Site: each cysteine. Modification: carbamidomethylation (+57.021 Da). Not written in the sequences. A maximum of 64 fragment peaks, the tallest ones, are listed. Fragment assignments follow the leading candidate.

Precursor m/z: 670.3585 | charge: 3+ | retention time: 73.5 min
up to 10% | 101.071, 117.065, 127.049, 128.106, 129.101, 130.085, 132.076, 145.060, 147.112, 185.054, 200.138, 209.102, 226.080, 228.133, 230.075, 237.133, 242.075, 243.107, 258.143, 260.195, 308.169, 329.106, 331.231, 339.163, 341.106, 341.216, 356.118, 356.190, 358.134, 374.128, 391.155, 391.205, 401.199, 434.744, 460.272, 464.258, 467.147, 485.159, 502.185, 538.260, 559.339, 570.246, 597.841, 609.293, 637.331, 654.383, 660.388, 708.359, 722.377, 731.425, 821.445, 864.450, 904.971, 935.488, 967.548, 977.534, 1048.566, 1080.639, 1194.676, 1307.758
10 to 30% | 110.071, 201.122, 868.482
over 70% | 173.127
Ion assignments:
- y1, 147.112
- y2, 260.195
- y3, 331.231
- y4, 460.272
- y5, 559.339
- y6, 660.388
- y7, 731.425
- y8, 868.482
- y8^2, 434.744
- y9, 967.548
- y10, 1080.639
- y11, 1194.676
- y11^2, 597.841
- y12, 1307.758
- y12^2, 654.383
- y17^2, 904.971
- b2, 201.122
- b3, 258.143
- y1-18, 129.101
- y1-17, 130.085
- a2, 173.127
- GS-28 internal, 117.065
- GS-18 internal, 127.049
- GS internal, 145.060
- IN-28 internal, 200.138
- HA internal, 209.102
- IN internal, 228.133
- DN internal, 230.075
- VH internal, 237.133
- NQ internal, 243.107
- VHA internal, 308.169
- INI internal, 341.216
- NQI internal, 356.190
- DNQ internal, 358.134
- GSDN internal, 374.128
- ATVE internal, 401.199
- NIVH internal, 464.258
- immonium Q, 101.071
- immonium H, 110.071
Putative IDs:
  SLGSDNQINIVHATVEALK 0.99
Theoretical neutral mass: 2008.0589 Da
Precursor mass error: -2.6 ppm
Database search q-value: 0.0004
Protein: Small ribosomal subunit protein uS5 (rpsE, P46790)
Protein positions: 150-168
Taxon: Streptomyces coelicolor
Precursor neutral mass: 2008.054 Da
Residues whose order the peaks leave open: S1-L2, S4-Q7

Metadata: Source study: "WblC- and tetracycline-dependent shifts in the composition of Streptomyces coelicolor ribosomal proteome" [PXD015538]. Sample species: Streptomyces coelicolor A3(2). Conditions of this sample: strain: A3(2); material: 70S ribosome fraction; genotype: wblC deletion mutant; treatment: tetracycline; dose: 0.25 µg/ml; time: 2 h. The digestion used trypsin. Instrument and fragmentation method: Q Exactive, HCD.